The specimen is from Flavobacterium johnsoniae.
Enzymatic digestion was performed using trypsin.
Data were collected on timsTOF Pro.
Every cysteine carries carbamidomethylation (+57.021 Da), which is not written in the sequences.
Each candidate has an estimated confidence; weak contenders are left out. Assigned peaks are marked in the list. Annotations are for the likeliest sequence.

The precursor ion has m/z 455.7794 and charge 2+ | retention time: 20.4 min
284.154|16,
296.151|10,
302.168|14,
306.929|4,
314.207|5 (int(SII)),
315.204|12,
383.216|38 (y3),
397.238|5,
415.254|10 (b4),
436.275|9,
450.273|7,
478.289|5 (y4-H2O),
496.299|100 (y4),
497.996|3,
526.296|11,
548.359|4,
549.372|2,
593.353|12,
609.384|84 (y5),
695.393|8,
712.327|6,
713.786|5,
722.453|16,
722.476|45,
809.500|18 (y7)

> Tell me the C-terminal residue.
Arginine (R)

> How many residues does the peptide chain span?
Residues: 8.

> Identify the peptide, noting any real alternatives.
TSIIIAHR (confidence 0.99)

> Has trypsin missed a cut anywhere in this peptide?
No.